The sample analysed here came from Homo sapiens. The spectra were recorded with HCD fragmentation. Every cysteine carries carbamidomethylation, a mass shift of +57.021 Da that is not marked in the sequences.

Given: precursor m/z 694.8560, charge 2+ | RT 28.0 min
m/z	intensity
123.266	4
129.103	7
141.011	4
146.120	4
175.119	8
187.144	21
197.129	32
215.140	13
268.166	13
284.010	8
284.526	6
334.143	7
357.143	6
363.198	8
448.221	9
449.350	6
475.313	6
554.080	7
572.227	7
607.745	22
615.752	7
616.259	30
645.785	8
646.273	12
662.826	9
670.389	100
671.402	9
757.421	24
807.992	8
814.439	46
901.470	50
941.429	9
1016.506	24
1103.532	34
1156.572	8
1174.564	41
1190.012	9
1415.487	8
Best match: ITASDSGSPPLSTR (almost certain, 99%)
Modified residues: none | Formula: C57H97N17O23 | Monoisotopic mass: 1387.6943 Da | Precursor mass error: +2.2 ppm | Protein: Protocadherin alpha-C1 (PCDHAC1, Q9H158) | Residues: 415-428 | Protein's organism: Homo sapiens
Labelled peaks: 175.119 is y1; 363.198 is y3; 670.389 is y6; 757.421 is y7; 814.439 is y8; 901.470 is y9; 1016.506 is y10; 1103.532 is y11; 1174.564 is y12; 215.140 is b2; 1156.572 is y12-18; 197.129 is b2-18; 268.166 is b3-18; 187.144 is a2